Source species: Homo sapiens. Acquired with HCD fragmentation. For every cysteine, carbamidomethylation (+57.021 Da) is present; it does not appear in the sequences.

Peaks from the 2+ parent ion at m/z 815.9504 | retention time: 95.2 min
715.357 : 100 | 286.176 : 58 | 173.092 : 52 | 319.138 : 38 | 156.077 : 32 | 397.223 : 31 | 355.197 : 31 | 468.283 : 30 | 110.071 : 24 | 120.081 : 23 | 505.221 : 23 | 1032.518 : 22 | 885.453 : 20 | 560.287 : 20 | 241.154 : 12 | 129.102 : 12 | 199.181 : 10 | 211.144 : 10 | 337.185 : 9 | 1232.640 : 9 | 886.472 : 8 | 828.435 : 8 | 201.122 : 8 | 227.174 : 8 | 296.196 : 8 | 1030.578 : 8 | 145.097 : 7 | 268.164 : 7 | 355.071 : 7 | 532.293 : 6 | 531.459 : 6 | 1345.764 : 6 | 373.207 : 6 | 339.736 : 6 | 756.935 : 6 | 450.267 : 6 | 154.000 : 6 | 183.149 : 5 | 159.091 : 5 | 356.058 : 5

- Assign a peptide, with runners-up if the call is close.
  TALLSLFGIPLWYH - 0.99

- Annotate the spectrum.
  immonium H (110.071), immonium F (120.081), a2 (145.097), y1 (156.077), immonium W (159.091), b2 (173.092), internal IP-CO (183.149), internal LL-CO (199.181), internal LS (201.122), internal IP (211.144), internal LL (227.174), b3-H2O (268.164), b3 (286.176), y2 (319.138), internal PLW (397.223), b5-H2O (468.283), y3 (505.221), internal PLWY (560.287), y5 (715.357), y6 (828.435), y7 (885.453), y8 (1032.518), y10 (1232.640)

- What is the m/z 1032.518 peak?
  The ion y8 gives the peak at m/z 1032.518; it corresponds to the last 8 residues (FGIPLWYH), charge 1+.